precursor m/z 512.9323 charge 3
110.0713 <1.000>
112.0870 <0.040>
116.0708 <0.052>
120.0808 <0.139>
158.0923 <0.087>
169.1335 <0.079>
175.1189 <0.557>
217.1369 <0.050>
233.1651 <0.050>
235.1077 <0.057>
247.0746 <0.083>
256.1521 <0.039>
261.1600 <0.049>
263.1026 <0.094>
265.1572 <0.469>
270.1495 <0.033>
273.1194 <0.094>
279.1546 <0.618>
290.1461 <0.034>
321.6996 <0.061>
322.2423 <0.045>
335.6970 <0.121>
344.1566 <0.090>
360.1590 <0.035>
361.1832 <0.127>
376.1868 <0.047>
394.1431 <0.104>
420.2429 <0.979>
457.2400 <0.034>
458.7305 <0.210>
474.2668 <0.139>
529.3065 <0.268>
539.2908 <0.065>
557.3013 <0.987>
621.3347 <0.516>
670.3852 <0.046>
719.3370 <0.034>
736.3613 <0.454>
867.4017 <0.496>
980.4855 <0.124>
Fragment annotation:
| m/z | ion |
|---|---|
| 175.1189 | y(1) +R |
| 290.1461 | y(2) +D |
| 361.1832 | y(3) +A |
| 474.2668 | y(4) +L |
| 621.3347 | y(5) +F |
| 736.3613 | y(6) +D |
| 867.4017 | y(7) +M |
| 980.4855 | y(8) +L |
| 420.2429 | b(1) +[TMTpro]-D |
| 557.3013 | b(2) +H |
| 279.1546 | b(2) 2+ |
| 670.3852 | b(3) +L |
| 335.6970 | b(3) 2+ |
| 458.7305 | b(5) 2+ +MD |
| 158.0923 | y(1)-NH3 |
| 273.1194 | y(2)-NH3 |
| 344.1566 | y(3)-NH3 |
| 457.2400 | y(4)-NH3 |
| 719.3370 | y(6)-NH3 |
| 539.2908 | b(2)-H2O |
| 270.1495 | b(2)-H2O 2+ |
| 529.3065 | a(2) |
| 233.1651 | int. FL-CO |
| 235.1077 | int. DF-CO |
| 247.0746 | int. MD |
| 261.1600 | int. FL |
| 263.1026 | int. DF |
| 360.1590 | int. LMD |
| 376.1868 | int. DFL |
| 394.1431 | int. MDF |
| 110.0713 | H immonium |
| 112.0870 | R-NH3 immonium |
| 120.0808 | F immonium |
Best match: [TMTpro]-DHLMDFLADR
Est. probability: 99%
Chemical formula: C61[13C]7H106N16[15N]2O20S
Monoisotopic mass: 1535.7727 Da
Bond coverage: 9 of 9
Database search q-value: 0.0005
Protein match: Complement component 1 Q subcomponent-binding protein, mitochondrial (C1QBP, Q07021)
Position in protein: 237-246
Organism: Homo sapiens
Specificity: one end was not made by the enzyme
Order not shown by the fragments: none

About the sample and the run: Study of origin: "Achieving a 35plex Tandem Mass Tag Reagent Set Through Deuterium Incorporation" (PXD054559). The sample originates from Homo sapiens. Experimental condition: material: cells. Protease for the digest: trypsin. Fragmentation by HCD.